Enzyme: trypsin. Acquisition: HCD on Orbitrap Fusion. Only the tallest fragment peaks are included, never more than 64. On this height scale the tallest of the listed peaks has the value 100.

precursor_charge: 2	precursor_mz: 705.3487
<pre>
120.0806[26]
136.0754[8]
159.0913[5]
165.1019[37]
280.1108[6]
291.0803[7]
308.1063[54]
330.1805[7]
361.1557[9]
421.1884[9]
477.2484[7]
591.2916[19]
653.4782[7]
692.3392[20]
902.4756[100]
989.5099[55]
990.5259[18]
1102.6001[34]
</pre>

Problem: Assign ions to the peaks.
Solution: y4 at 477.2484; y5 at 591.2916; y6 at 692.3392; y8 at 902.4756; y9 at 989.5099; y10 at 1102.6001; b2 at 308.1063; b3 at 421.1884; a2 at 280.1108; internal-C[+57.0215]LS at 361.1557; imm. F at 120.0806

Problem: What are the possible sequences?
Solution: FC[+57.0215]LSPLTNLC[+57.0215]GK (confident)

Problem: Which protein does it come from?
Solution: All-trans-retinol dehydrogenase [NAD(+)] ADH4 (ADH4, P08319), residues 104 to 115.

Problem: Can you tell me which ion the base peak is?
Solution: That's y8 at m/z 902.4756, in other words the last 8 residues (PLTNLCGK), charge 1+.